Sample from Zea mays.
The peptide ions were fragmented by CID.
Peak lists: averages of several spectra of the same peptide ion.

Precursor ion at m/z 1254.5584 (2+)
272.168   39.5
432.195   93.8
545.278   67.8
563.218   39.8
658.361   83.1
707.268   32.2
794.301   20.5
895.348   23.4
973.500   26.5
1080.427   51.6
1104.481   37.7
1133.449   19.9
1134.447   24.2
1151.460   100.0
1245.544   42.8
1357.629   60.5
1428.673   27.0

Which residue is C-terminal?
Residue: arginine (R).

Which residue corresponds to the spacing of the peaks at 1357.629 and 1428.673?
The gap is 71.044, which matches alanine (A), residue mass 71.037.

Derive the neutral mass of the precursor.
It is 2507.102 Da, since (m/z − 1.00728) × 2 gives that value.

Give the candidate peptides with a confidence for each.
- WNFDGSSTGQAPGDDSEVILC[Carbamidomethyl]PR, probability 0.99

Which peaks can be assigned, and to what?
y2 = 272.168 | y3 = 432.195 | y4 = 545.278 | b4 = 563.218 | y5 = 658.361 | b6 = 707.268 | b7 = 794.301 | b8 = 895.348 | y8 = 973.500 | b10 = 1080.427 | y21^2 = 1104.481 | b11-18 = 1133.449 | b11-17 = 1134.447 | b11 = 1151.460 | p-18^2 = 1245.544 | y12 = 1357.629 | y13 = 1428.673